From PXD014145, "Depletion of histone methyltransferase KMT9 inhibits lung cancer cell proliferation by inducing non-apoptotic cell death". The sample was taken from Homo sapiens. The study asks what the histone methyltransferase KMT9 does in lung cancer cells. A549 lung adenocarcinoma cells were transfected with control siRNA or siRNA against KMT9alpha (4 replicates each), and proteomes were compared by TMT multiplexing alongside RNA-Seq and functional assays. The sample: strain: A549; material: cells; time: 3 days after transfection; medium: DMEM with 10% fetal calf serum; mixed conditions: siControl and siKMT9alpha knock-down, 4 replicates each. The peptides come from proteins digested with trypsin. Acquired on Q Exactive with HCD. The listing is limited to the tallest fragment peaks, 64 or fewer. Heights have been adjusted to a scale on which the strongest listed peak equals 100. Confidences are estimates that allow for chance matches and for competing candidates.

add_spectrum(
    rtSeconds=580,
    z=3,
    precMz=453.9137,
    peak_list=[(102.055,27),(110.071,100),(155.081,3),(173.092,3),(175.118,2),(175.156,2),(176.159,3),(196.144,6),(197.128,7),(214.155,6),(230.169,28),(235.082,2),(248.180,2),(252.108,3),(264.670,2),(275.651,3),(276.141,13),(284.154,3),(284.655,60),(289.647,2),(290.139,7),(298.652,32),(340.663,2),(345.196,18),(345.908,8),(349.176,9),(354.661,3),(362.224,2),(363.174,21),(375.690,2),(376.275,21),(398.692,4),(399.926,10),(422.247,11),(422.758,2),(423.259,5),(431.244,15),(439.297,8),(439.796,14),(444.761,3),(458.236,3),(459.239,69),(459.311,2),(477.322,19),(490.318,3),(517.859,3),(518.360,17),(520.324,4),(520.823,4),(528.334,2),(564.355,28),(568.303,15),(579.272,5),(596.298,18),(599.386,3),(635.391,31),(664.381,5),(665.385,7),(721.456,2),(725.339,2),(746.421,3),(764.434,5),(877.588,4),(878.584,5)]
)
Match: (tmt)-DNHEASTK(tmt)
Match confidence: very high
Other possibilities: -
Modifications: a TMT 6/10/11-plex tag on the N-terminus and a TMT 6/10/11-plex tag on K8 | Elemental formula: C51[13C]8H96N14[15N]2O20 | Intensity explained: 65% | Bond coverage: 7 of 7 | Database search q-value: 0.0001 | From protein: PC4 and SFRS1-interacting protein (PSIP1, O75475) | Protein positions: 502-509 | Protein's organism: Homo sapiens | Order taken from the database: none
Labelled peaks: imm(E) = 102.055 | imm(H) = 110.071 | cleaved tag = 230.169 | internal NH = 252.108 | b3-18(2+) = 289.647 | b3-17(2+) = 290.139 | b3(2+) = 298.652 | b1 = 345.196 | b4-17(2+) = 354.661 | b4(2+) = 363.174 | y1 = 376.275 | b5(2+) = 398.692 | a2 = 431.244 | b2 = 459.239 | y2-18 = 459.311 | y2 = 477.322 | y3 = 564.355 | a3 = 568.303 | b3-17 = 579.272 | b3 = 596.298 | y4 = 635.391 | b4 = 725.339 | y5-18 = 746.421 | y5 = 764.434